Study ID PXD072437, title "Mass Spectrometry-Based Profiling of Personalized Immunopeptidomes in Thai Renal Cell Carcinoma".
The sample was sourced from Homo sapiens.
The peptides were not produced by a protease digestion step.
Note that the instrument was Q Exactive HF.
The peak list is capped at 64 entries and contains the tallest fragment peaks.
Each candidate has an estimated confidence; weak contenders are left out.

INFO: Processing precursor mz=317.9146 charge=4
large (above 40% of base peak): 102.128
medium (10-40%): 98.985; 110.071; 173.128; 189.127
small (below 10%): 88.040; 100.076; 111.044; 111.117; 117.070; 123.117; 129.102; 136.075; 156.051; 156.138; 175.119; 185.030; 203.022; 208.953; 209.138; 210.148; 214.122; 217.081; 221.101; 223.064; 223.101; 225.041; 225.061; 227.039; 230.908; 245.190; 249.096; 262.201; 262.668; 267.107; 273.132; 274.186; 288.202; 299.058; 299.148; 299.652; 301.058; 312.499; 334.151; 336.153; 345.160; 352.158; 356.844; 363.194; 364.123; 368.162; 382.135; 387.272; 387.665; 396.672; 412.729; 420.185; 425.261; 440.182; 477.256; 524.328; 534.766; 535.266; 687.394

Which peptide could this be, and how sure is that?
SLDEHYHIRV (very high, 99%)

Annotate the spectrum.
* 88.040 = immonium D
* 100.076 = y1-H2O
* 110.071 = immonium H
* 136.075 = immonium Y
* 173.128 = a2
* 262.668 = y4^2+
* 274.186 = y2
* 356.844 = y8^3+
* 364.123 = int(DEH-H2O)
* 382.135 = int(DEH)
* 387.272 = y3
* 412.729 = y6^2+
* 477.256 = y7^2+
* 524.328 = y4
* 534.766 = y8^2+
* 535.266 = y8^2+ 13C
* 687.394 = y5

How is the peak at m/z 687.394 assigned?
Identity of m/z 687.394: y5 - the last 5 residues (YHIRV), charge 1+.

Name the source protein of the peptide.
Apolipoprotein B-100 (APOB, P04114), residues 2211 to 2220.

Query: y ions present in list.
y2, y3, y4, y5, y6, y7 and y8.

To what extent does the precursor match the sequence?
Against the calculated m/z of 317.9150, the error is -1.3 ppm.